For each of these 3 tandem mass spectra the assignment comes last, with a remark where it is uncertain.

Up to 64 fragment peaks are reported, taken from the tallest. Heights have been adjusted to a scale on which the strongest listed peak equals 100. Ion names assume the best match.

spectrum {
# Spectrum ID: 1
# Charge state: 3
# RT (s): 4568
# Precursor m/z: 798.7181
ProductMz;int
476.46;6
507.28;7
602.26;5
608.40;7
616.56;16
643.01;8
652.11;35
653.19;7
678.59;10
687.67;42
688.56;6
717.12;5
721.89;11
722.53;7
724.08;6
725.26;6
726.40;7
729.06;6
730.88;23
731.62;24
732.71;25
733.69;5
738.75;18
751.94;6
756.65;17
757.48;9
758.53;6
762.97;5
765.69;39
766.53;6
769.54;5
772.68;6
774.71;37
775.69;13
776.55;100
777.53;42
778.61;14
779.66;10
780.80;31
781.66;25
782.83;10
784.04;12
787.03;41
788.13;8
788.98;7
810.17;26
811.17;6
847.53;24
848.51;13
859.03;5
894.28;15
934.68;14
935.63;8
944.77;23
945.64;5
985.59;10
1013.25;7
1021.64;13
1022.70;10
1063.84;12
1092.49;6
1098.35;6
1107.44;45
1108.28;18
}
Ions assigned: {"y7": 776.55, "b23^2": 1107.44, "b14^2": 687.67, "y7 M+1": 777.53, "b16-H2O^2": 765.69, "b16^2": 774.71, "b13^2": 652.11, "b17^2": 810.17, "y8": 847.53, "b20^2": 944.77, "b15^2": 730.88, "b23^3": 738.75, "b12^2": 616.56, "b19^2": 894.28, "y9": 934.68, "y8 M+1": 848.51, "y10": 1021.64, "b22^2": 1063.84, "y10 M+1": 1022.70, "b14-H2O^2": 678.59, "b13-H2O^2": 643.01, "y9 M+1": 935.63, "y4": 507.28, "y5": 608.40, "b21^2": 1013.25}
Hits:
- SRPQASSYSPAVAASSAPATHTSY - fairly high
Mass error: +3.2 ppm

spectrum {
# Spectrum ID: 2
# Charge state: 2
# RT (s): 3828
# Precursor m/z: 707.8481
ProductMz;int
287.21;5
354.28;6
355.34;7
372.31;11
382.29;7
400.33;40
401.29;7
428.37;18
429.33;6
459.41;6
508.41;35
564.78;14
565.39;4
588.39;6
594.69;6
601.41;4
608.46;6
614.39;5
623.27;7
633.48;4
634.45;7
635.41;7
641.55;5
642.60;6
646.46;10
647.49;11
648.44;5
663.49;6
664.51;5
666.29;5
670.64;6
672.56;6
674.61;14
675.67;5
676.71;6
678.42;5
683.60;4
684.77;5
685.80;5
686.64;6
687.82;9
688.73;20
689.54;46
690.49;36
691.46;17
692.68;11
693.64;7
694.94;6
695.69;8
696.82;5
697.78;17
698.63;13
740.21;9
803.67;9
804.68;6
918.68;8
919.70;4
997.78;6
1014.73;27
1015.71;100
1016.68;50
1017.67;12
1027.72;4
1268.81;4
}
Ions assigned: {"y9": 1015.71, "y9 M+1": 1016.68, "b5": 400.33, "y9^2": 508.41, "y10^2": 564.78, "a5": 372.31, "y7": 803.67, "y8": 918.68, "b5 M+1": 401.29, "b5-H2O": 382.29, "y7 M+1": 804.68, "y9-H2O": 997.78, "y4": 459.41, "y5": 588.39, "b4": 287.21, "b13": 1268.81, "y8 M+1": 919.70, "b11": 1027.72}
Hits:
- GGGDLPN[Deamidated]SQEALQK - medium
- GGGDLPNSQ[Deamidated]EALQK - very low
The site of the modification is ambiguous.

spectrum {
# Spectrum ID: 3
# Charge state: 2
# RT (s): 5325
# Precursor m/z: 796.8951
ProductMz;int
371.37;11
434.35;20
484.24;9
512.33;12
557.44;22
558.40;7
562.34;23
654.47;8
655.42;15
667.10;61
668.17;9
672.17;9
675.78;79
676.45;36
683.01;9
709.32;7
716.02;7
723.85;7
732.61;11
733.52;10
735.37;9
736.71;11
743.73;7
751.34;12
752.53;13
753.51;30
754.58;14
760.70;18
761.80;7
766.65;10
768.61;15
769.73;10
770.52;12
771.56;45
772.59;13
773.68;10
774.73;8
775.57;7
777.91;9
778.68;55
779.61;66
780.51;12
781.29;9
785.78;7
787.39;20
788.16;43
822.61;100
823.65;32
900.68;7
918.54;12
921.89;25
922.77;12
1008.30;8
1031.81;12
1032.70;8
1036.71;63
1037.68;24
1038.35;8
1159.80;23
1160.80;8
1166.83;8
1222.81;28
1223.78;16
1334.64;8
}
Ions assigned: {"y7": 822.61, "y12^2 or y6": 675.78, "y9": 1036.71, "b7": 771.56, "p-H2O^2": 788.16, "y7 M+1": 823.65, "b7-H2O": 753.51, "y11": 1222.81, "y9 M+1": 1037.68, "y5": 562.34, "b10": 1159.80, "b5": 557.44, "y4": 434.35, "y11 M+1": 1223.78, "b6-NH3": 655.42, "b7-H2O M+1": 754.58, "b7 M+1": 772.59, "b9": 1031.81, "b8": 918.54, "b3": 371.37, "b10 M+1": 1160.80, "b6-H2O": 654.47, "b9 M+1": 1032.70, "b5 M+1": 558.40, "b8-H2O": 900.68}
Hits:
- LEQGEN[Deamidated]VFLQATDK - high
Mass error: +1.7 ppm

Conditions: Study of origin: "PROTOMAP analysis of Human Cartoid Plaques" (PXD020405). Organism(s): Homo sapiens. Recorded for this sample: material: carotid atherosclerotic plaque tissue; clinical group: carotid atherosclerosis; method: SDS-PAGE in-gel tryptic digest, label-free LC-MS/MS; fraction: gel band 17. Digest: trypsin. Peptides were fragmented with CID. MS2 resolution: low (0.5 m/z tolerance).